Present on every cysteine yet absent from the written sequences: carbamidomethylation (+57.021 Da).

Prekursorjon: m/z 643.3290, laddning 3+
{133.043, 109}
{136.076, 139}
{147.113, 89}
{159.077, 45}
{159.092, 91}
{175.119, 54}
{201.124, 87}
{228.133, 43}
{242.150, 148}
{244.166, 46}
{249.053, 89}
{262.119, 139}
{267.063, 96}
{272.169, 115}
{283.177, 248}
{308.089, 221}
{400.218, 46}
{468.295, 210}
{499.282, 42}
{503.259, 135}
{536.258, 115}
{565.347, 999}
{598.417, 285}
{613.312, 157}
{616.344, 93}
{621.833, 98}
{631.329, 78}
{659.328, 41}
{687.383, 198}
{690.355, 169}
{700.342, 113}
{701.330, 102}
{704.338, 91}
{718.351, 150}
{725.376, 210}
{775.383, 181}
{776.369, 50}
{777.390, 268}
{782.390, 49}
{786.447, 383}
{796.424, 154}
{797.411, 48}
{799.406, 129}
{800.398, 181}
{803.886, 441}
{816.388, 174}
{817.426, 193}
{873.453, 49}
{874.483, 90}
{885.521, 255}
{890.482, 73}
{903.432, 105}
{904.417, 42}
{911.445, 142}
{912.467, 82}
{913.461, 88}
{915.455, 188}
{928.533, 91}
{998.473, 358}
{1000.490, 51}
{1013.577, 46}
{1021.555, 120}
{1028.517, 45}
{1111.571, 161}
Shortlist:
1. FNIQNTVISDACPPVPR	high
PTMs: only the fixed ones
Precursor error: +1.5 ppm
Bonds covered: 13 of 16
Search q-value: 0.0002
Taxon: Ixodes scapularis
What each peak is: [(133.04, "Imm-C(cam)"), (175.12, "y1"), (201.12, "internal TV"), (228.13, "internal NI"), (242.15, "internal IQ"), (262.12, "b2"), (272.17, "y2"), (283.18, "y5 2+"), (468.30, "y4"), (503.26, "b4"), (565.35, "y5"), (690.36, "a6"), (700.34, "b6-H2O"), (701.33, "b6-NH3"), (718.35, "b6"), (725.38, "y6"), (777.39, "y14 2+"), (796.42, "y7"), (799.41, "b7-H2O"), (800.40, "b7-NH3"), (817.43, "b7"), (911.45, "y8"), (998.47, "y9"), (1111.57, "y10")]

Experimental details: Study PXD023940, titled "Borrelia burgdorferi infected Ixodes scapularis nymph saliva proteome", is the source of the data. Protein digestion was performed with trypsin. For these measurements the instrument was Q Exactive.